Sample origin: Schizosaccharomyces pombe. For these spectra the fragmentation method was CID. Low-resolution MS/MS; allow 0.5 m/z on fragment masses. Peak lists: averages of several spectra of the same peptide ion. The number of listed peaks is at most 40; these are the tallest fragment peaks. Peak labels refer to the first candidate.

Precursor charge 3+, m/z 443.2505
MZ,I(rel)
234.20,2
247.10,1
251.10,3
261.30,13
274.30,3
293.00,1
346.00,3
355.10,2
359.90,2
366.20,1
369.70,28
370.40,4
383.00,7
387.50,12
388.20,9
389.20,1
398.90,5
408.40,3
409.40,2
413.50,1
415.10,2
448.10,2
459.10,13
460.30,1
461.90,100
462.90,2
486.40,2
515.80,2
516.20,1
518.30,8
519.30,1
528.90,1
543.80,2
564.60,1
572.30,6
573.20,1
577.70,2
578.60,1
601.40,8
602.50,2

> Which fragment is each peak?
y2 (274.30) | y3 (387.50) | y4 (486.40) | y5 (601.40) | y6^2 (369.70) | y8^2 (461.90) | y9^2 (518.30) | b3-H2O (388.20) | b4-H2O (459.10) | b5-H2O (572.30) | b3-H2O iso1 (389.20) | b4-H2O iso1 (460.30) | b5-H2O iso1 (573.20) | y5 iso1 (602.50)

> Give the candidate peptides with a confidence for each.
EYLAIHDVLVR (0.99)

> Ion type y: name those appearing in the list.
y2, y3, y4, y5, y6, y8 and y9.

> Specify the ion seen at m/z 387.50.
It is y3 at m/z 387.50: the last 3 residues (LVR), charge 1+.